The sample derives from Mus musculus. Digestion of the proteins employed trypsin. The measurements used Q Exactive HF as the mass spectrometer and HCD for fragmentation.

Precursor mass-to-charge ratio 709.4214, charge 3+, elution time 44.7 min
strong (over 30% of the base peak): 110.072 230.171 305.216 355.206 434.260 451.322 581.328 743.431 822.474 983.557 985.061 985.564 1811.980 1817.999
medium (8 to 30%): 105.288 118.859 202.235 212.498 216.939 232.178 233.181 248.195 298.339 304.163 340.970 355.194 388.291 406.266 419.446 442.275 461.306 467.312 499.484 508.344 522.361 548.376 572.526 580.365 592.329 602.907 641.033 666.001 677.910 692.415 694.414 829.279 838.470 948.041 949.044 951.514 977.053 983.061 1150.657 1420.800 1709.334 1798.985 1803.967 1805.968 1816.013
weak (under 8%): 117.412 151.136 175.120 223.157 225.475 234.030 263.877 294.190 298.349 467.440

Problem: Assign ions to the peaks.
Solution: 451.322 = y1 +K[+304.2071], 580.365 = y2 +E, 743.431 = y3 +Y, 434.260 = b1 +[+304.2071]-E, 581.328 = b2 +F, 694.414 = b3 +L, 822.474 = b4 +Q, 951.514 = b5 +E, 692.415 = b6²⁺ +K[+304.2071], 838.470 = b8²⁺ +YE, 406.266 = a1, 305.216 = tag ion

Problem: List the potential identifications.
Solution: [+304.2071]-EFLQEK[+304.2071]YEK[+304.2071] - 0.99

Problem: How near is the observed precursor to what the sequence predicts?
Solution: That is an error of +8.6 ppm, since the calculated m/z is 709.4153.